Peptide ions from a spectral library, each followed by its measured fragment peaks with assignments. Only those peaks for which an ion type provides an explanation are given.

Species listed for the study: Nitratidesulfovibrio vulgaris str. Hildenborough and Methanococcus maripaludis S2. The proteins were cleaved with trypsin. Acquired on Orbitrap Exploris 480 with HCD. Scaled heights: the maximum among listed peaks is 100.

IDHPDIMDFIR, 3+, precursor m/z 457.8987
104.053 44 Imm-M
110.072 9 Imm-H
120.081 9 Imm-F
175.120 16 y1
213.088 4 int(PD)
218.141 2 y3^2
225.100 3 int(DH-28)
235.107 6 int(DF-28)
247.074 4 int(MD)
253.094 18 int(DH)
263.103 5 int(DF)
271.178 5 y2-17
288.204 14 y2
289.632 6 b5^2
326.173 3 int(PDI)
350.148 4 int(DHP)
366.179 26 b3
435.274 46 y3
463.230 3 b4
465.175 7 int(DHPD)
533.277 4 y4-17
550.301 100 y4
578.259 50 b5
629.801 4 y10^2
663.347 24 a6
673.334 3 b6-18
681.342 27 y5
691.344 44 b6
794.429 5 y6
909.456 3 y7
937.412 4 b8
1006.505 17 y8
ID confidence: 99%

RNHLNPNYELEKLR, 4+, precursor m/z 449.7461
102.055 31 Imm-E
110.071 16 Imm-H
136.076 52 Imm-Y
175.119 17 y1
204.609 17 b3^2
271.150 14 b2
288.203 14 y2
318.173 51 b5^2
380.216 21 a3
387.882 17 y9^3
408.211 100 b3
416.298 32 y3
423.721 58 b7^2
505.254 29 b8^2
545.342 53 y4
569.773 18 b9^2
581.318 62 y9^2
635.337 41 b5
658.427 41 y5
787.466 20 y6
950.535 24 y7
1064.586 15 y8
ID confidence: 99%

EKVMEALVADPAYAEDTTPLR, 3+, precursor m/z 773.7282
136.076 59 Imm-Y
141.103 11 int(PA-28)
169.098 18 int(PA)
175.120 11 y1
207.114 10 int(AY-28)
235.109 9 int(AY)
284.126 10 int(ADP)
286.141 7 int(VAD)
385.258 30 y3
486.309 16 y4
587.355 38 y5
617.310 38 y11^2
688.337 12 b6
702.381 51 y6
783.413 15 b7-18
801.422 29 b7
813.413 8 y7-18
831.425 80 y7
882.479 8 b8-18
884.453 8 y8-18
900.491 19 b8
902.463 100 y8
971.526 11 b9
1065.526 62 y9
1068.544 9 b10-18
1086.556 41 b10
1136.562 18 y10
1233.615 31 y11
1254.646 24 b12
ID confidence: 98%

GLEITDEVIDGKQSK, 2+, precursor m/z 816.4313
102.055 8 Imm-E
129.103 11 y1-18
143.118 40 a2
147.113 6 y1
171.113 53 b2
215.140 12 int(IT)
234.146 10 y2
243.134 6 int(LE)
300.156 76 b3
345.179 5 y3-17
346.127 6 int(TDE)
362.206 9 y3
385.248 8 a4
413.241 12 b4
445.196 6 int(TDEV)
514.290 10 b5
547.321 38 y5
610.313 19 y11^2
629.318 5 b6
662.350 37 y6
666.856 25 y12^2
722.370 7 y13-18^2
731.379 18 y13^2
758.362 10 b7
775.434 47 y7
807.424 13 precursor-18^2
857.432 10 b8
874.503 28 y8
985.536 5 y9-18
1003.545 25 y9
1118.573 50 y10
1201.613 9 y11-18
1219.621 100 y11
1332.708 19 y12
1461.746 7 y13
ID confidence: 99%